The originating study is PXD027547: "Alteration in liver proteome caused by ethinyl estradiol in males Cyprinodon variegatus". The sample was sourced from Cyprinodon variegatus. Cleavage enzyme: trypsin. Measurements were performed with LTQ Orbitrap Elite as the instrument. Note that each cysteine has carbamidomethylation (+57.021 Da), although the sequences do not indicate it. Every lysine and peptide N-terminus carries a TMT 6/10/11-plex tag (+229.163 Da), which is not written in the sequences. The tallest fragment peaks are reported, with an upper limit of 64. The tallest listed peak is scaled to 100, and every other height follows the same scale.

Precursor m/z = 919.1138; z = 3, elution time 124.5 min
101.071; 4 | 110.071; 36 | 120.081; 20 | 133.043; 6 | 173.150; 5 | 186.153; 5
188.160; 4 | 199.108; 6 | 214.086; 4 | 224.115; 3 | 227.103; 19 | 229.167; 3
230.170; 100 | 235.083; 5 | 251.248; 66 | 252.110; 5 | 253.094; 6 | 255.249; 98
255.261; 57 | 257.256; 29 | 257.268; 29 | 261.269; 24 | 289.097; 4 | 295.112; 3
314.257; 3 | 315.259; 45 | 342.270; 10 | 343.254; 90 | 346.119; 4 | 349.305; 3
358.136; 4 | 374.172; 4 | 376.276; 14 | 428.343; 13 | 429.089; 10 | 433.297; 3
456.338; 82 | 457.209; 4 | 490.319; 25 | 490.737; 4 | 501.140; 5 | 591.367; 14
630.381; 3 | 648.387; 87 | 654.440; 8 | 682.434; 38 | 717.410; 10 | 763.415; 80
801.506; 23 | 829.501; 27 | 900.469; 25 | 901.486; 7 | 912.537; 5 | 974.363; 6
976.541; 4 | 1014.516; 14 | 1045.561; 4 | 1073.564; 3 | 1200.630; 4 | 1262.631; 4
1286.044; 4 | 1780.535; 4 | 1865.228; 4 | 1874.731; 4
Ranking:
- IIPEFM[Oxidation]CQGGDFTNHN[Deamidated]GTGGK 0.99
Molecular formula: C113[13C]8H185N29[15N]2O38S2
Calculated mass: 2754.3147 Da
Share of listed intensity explained: 67%
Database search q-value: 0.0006
Residues whose order the peaks leave open: P3-E4, C7-D11, F12-T13
Ions assigned: y1 (376.276); y2 (433.297); y3 (490.319); y4 (591.367); y5 (648.387); y6 (763.415); y7 (900.469); y8 (1014.516); y10 (1262.631); b1 (343.254); b2 (456.338); b4 (682.434); b5 (829.501); b6 (976.541); y5-H2O (630.381); b6-CH4SO (912.537); b8-CH4SO (1200.630); a1 (315.259); a2 (428.343); a4 (654.440); a5 (801.506); int. PE-CO (199.108); int. NH-CO (224.115); int. PE (227.103); int. NH (252.110); int. HN[Deamidated] (253.094); int. CQ (289.097); int. FM[Oxidation] (295.112); int. CQG (346.119); int. QGGD (358.136); int. PEF (374.172); imm(Q) (101.071); imm(H) (110.071); imm(F) (120.081); imm(C(cam)) (133.043); whole tag (230.170)